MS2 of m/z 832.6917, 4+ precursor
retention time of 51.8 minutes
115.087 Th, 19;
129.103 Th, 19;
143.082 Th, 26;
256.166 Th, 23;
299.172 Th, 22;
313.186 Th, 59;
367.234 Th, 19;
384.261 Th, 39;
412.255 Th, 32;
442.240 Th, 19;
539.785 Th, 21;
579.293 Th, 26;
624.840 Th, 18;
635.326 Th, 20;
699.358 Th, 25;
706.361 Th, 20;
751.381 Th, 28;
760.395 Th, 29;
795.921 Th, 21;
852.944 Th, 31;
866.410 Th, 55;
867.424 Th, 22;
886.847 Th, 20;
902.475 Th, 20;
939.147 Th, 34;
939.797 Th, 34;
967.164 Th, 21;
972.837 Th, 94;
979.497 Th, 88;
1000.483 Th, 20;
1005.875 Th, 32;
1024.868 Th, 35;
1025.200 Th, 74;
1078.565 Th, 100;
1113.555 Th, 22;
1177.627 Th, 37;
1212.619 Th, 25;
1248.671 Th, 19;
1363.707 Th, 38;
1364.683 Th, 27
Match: AALGVTGDAVERAEALVNAGVDAVVIDTAHGHTK (prob. 0.99)
Formula: C142H235N43O49; Theoretical neutral mass: 3326.7219 Da; Precursor mass error: +4.7 ppm; Matched intensity: 77%; Cleavages seen: 19 of 33; From protein: Inosine-5'-monophosphate dehydrogenase (guaB, F0RFY9); Specificity: one end was not made by the enzyme
Peak labels: 115.087 a2; 129.103 y1-H2O; 143.082 b2; 256.166 b3; 313.186 b4; 384.261 a5; 412.255 b5; 442.240 y4; 539.785 y10(2+); 579.293 y5; 624.840 y12(2+); 706.361 b15(2+); 751.381 y7; 760.395 y15(2+); 795.921 y16(2+); 852.944 y17(2+); 866.410 y8; 902.475 y18(2+); 939.147 y28(3+); 972.837 y29(3+); 979.497 y9; 1024.868 y31(3+); 1025.200 y31(3+) iso1; 1078.565 y10; 1177.627 y11; 1248.671 y12; 1363.707 y13

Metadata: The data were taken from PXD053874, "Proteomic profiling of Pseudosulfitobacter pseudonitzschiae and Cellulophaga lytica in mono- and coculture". The study's record names Cellulophaga lytica and Pseudosulfitobacter pseudonitzschiae. Recorded for this sample: material: cells from agar colonies; medium: RMAR agar (1.2% agar). Proteins were cut into peptides with trypsin. Fragment spectra were generated by HCD and measured on Orbitrap Exploris 480.